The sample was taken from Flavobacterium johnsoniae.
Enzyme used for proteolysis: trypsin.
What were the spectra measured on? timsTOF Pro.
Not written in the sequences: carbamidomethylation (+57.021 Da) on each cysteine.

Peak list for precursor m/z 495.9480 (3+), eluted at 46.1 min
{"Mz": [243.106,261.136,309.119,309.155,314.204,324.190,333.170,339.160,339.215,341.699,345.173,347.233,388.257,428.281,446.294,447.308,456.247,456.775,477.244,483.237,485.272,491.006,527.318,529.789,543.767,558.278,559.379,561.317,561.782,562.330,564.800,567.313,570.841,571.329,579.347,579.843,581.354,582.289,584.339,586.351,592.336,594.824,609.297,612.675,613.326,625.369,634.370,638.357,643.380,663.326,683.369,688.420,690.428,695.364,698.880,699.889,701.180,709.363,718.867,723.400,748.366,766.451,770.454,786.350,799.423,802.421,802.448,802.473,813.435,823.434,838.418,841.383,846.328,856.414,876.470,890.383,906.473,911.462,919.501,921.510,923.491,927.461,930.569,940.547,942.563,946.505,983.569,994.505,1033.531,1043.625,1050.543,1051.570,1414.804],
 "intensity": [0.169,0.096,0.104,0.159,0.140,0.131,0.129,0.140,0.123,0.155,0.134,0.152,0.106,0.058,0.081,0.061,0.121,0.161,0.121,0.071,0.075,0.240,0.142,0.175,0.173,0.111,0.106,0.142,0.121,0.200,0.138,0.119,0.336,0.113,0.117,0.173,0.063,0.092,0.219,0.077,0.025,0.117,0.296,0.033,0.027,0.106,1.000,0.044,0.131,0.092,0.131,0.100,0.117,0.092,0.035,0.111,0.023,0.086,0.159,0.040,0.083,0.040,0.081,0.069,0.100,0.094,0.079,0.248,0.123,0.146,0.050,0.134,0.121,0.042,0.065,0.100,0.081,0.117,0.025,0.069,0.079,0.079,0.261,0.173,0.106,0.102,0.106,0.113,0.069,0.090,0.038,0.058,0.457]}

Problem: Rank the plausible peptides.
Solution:
- AEQNLKNELVSLK - confident

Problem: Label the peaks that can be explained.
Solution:
ion	m/z
y(11)-H2O++	634.370
y(12)	1414.804
y(10)-NH3++	570.841
y(8)	930.569
y(7)	802.473
y(8)-H2O++	456.775
y(3)	347.233
y(11)++	643.380
int(NELV)	456.247
b(10)-NH3++	561.782
y(10)++	579.347
y(5)	559.379
y(6)	688.420
y(9)	1043.625
y(4)	446.294
b(8)	927.461
int(LKNE)	485.272
y(4)-H2O	428.281
y(12)-H2O++	698.880

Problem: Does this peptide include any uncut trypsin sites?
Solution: The enzyme failed to cut after K6, giving a count of 1.

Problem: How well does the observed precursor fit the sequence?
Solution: Theoretical m/z 495.9472; mass error +1.6 ppm.

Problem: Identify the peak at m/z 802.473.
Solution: m/z 802.473, ion y(7), the last 7 residues (NELVSLK), charge 1+.

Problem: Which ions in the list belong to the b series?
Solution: b8.